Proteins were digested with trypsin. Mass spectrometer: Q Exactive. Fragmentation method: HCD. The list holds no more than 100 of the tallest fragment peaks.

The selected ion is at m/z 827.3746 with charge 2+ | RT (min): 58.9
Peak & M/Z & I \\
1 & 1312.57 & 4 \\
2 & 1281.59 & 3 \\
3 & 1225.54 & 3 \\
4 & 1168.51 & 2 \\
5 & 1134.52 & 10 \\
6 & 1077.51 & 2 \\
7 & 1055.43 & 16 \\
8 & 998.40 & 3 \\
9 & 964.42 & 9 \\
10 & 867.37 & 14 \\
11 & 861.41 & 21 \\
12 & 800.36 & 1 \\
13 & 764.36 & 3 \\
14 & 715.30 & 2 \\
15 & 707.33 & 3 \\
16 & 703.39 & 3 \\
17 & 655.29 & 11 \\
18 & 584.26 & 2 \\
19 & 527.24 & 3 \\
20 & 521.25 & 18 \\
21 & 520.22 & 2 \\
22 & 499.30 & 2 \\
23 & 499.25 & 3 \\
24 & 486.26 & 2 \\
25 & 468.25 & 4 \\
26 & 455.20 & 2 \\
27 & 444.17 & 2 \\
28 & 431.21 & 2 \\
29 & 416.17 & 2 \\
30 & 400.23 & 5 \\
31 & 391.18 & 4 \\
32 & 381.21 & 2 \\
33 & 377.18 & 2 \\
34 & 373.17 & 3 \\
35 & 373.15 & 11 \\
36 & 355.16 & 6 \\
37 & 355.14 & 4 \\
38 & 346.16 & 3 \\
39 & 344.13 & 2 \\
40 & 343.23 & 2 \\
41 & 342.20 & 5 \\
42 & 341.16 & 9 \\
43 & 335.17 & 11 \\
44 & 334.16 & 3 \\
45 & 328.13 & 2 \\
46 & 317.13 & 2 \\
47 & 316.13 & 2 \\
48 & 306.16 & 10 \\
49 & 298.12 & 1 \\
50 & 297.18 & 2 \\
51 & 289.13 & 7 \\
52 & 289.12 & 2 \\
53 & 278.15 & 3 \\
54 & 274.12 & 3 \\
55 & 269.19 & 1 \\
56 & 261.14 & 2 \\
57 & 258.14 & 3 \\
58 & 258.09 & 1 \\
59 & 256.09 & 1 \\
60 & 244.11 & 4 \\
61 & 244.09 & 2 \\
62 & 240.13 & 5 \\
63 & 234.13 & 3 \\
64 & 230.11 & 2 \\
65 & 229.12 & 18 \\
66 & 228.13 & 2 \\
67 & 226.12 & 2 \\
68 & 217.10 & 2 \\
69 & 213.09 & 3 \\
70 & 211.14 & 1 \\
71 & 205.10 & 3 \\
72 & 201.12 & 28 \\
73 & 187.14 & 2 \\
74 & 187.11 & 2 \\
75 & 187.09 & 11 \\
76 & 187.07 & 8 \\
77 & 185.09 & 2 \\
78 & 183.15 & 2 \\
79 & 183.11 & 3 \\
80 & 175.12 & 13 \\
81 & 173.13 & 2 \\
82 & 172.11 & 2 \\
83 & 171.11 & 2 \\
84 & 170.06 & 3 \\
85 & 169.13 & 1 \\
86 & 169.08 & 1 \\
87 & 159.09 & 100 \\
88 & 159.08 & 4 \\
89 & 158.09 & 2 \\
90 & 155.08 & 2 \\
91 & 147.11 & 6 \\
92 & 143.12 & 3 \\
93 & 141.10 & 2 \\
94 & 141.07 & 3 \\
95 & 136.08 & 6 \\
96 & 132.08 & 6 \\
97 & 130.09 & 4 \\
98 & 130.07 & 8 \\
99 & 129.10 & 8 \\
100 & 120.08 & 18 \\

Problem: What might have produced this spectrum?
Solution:
  GEWFGLCPGWWGMK (confidence 99%)

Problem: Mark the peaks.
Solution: Imm-F 120.08, y(1)-H2O 129.10, y(1)-NH3 130.09, internal-GL-CO 143.12, y(1) 147.11, internal-PG 155.08, a(2) 159.08, Imm-W 159.09, internal-GL 171.11, b(2) 187.07, internal-FG 205.10, internal-LC 217.10, internal-GW 244.11, internal-CPG 258.09, internal-GLC 274.12, y(2) 278.15, internal-EW-H2O 298.12, internal-WF-CO 306.16, internal-EW 316.13, internal-WF 334.16, y(3) 335.17, internal-PGW 341.16, b(3)-H2O 355.14, b(3) 373.15, internal-WFG 391.18, y(7)^2 431.21, internal-CPGW 444.17, b(4) 520.22, y(4) 521.25, internal-PGWW 527.24, internal-PGWWG 584.26, y(5) 707.33, internal-PGWWGM 715.30, y(6) 764.36, y(7) 861.41, y(8) 964.42, y(9) 1077.51, y(10) 1134.52, y(11) 1281.59